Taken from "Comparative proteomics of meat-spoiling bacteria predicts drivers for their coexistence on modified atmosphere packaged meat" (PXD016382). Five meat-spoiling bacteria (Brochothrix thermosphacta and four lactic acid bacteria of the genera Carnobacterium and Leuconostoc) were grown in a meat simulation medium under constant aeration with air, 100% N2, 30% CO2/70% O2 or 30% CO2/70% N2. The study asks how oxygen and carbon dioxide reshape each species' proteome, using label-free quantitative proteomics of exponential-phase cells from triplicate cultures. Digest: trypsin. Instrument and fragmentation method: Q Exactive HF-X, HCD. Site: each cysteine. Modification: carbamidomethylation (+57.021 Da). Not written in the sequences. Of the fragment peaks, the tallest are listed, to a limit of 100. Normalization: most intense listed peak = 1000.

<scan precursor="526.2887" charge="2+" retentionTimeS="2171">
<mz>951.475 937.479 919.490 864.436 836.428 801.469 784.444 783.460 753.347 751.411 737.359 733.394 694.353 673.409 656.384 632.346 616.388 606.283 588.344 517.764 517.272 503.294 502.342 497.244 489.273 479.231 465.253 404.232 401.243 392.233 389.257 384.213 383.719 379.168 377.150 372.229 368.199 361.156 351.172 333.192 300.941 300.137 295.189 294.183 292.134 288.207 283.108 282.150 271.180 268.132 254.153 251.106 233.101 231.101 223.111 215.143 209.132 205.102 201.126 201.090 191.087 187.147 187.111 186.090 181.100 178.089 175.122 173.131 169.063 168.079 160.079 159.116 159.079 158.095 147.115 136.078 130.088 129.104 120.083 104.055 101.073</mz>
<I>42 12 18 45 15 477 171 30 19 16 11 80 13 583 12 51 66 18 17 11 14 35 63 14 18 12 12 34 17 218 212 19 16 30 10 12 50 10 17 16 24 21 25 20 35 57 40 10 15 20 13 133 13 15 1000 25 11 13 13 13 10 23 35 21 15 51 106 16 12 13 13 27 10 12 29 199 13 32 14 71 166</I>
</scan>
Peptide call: SYQGNITIR
ID confidence: firm
Elemental formula: C45H74N14O15
Error: +16.2 ppm
Backbone bonds with an ion: 7 of 8
Order not shown by the fragments: S1-Y2
Fragment assignments: 175.122 [y1], 288.207 [y2], 389.257 [y3], 502.342 [y4], 616.388 [y5], 673.409 [y6], 801.469 [y7], 401.243 [y7²⁺], 251.106 [b2], 379.168 [b3], 158.095 [y1-NH3], 271.180 [y2-NH3], 372.229 [y3-NH3], 656.384 [y6-NH3], 783.460 [y7-H2O], 784.444 [y7-NH3], 392.233 [y7-H2O²⁺], 361.156 [b3-H2O], 223.111 [a2], 351.172 [a3], 186.090 [internal QG], 187.147 [internal IT-CO], 215.143 [internal IT], 292.134 [internal YQ], 300.137 [internal QGN], 101.073 [imm. Q], 136.078 [imm. Y]